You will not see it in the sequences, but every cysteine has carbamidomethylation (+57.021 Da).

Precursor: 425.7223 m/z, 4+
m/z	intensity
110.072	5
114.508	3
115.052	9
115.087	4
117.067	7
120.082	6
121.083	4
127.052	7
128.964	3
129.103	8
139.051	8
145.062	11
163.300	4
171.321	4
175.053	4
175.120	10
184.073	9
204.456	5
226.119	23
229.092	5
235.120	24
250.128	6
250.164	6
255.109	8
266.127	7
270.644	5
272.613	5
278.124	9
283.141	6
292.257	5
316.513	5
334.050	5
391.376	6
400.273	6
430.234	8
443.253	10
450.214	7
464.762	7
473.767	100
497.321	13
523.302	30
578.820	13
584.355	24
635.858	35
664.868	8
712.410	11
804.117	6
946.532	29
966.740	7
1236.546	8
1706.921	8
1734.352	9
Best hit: GSGGGGGPQVPHQSPPKR (very high, 99%)
Mods: none
Elemental formula: C71H114N26O23
Theoretical neutral mass: 1698.8550 Da
Share of listed intensity explained: 71%
Taxon: Homo sapiens
Order not fixed by the main ion series: G1-S2, P8-Q9, P11-H12, P16-K17
Assignments: immonium H (110.072); internal GG (115.052); a2 (117.067); b2-H2O (127.052); b2 (145.062); y1 (175.120); b3-H2O (184.073); internal PQ (226.119); internal GGGG (229.092); internal PH (235.120); internal HQ (266.127); internal GPQ (283.141); y3 (400.273); y12+++ (443.253); internal PHQS (450.214); y8-H2O++ (464.762); y8++ (473.767); y4 (497.321); y9++ (523.302); y10-NH3++ (578.820); y5 (584.355); y11++ (635.858); y6 (712.410); y8 (946.532)

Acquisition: Source species: Homo sapiens. For digestion, trypsin was used. The method of fragmentation was HCD.